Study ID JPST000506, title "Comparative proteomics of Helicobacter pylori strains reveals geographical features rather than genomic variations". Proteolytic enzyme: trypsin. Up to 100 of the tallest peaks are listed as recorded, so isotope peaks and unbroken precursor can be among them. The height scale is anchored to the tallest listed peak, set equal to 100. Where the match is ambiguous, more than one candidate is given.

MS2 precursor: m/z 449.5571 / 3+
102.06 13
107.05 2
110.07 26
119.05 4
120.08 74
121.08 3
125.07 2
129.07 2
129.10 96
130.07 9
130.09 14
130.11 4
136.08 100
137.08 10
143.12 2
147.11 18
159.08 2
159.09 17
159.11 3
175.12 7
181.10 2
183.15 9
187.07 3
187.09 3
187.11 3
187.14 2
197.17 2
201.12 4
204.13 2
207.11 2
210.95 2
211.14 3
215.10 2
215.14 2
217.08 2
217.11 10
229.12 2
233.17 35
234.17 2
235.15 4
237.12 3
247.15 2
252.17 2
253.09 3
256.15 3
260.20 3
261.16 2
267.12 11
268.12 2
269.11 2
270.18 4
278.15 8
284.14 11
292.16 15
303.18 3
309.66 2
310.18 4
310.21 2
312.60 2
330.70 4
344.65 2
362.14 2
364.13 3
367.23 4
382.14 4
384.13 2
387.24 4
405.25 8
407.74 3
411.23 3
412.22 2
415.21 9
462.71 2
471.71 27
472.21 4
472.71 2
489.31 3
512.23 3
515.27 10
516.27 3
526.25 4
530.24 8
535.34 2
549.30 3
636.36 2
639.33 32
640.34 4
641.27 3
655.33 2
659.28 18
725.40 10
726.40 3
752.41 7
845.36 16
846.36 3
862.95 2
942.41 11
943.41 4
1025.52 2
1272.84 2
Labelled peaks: y1 +K at 147.11 | y2 +M at 278.15 | y3 +H at 415.21 | y4 +D at 530.24 | y5 +E at 659.28 | y6 +W at 845.36 | y7 +P at 942.41 | y7++ at 471.71 | b2 +YK at 292.16 | b3 +L at 405.25 | y1-H2O at 129.10 | y1-NH3 at 130.09 | y4-H2O at 512.23 | y5-H2O at 641.27 | y7-H2O++ at 462.71 | b3-H2O at 387.24 | b8-H2O++ at 526.25 | int. EDH-H2O at 364.13 | int. EDH at 382.14 | int. DHM at 384.13 | immonium E at 102.06 | immonium H at 110.07 | immonium Y at 136.08 | immonium W at 159.09 | y1-H2O iso1 at 130.11 | immonium Y iso1 at 137.08 | y7++ iso1 at 472.21 | y7++ iso2 at 472.71 | y6 iso1 at 846.36 | y7 iso1 at 943.41
Candidate: YKLPWEDHMK - very strong
PTMs: none
Formula: C63H91N15O16S
Error: +0.4 ppm
Cleavages seen: 8 of 9
Taxon: Helicobacter pylori
Order not shown by the fragments: Y1-K2